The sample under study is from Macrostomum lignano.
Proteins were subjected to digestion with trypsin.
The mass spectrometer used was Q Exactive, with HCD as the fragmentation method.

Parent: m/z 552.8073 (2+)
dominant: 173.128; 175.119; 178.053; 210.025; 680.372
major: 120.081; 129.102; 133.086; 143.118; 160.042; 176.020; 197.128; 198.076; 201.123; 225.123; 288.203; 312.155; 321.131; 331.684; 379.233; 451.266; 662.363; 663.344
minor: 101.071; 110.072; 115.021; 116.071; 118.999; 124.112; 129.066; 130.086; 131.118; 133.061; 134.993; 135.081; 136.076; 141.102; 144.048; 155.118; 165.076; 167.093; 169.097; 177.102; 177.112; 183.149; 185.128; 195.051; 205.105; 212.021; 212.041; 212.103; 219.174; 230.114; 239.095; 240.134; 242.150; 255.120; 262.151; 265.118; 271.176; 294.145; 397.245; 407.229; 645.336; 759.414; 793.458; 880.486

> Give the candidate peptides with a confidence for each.
[Gln->pyro-Glu]-QLSLQTYIR [99%]

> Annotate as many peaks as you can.
imm(Q) 101.07
imm(Y) 136.08
y1 175.12
a2 197.13
b2 225.12
y2-NH3 271.18
y2 288.20
b3-H2O 294.15
b3 312.16
y5-H2O(2+) 331.68
b4-H2O 407.23
y3 451.27
y5-H2O 662.36
y5-NH3 663.34
y5 680.37
y6 793.46
y7 880.49

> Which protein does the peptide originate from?
SCO-spondin (BOX15_Mlig000138g1, A0A267FNX5), residues 103 to 111; the same sequence is also encoded elsewhere (other genes: 3).

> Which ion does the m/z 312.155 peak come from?
m/z 312.155 corresponds to b3, i.e. the first 3 residues (QLS), charge 1+.

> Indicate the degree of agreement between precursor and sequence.
The expected m/z is 552.8060, making the error +2.3 ppm.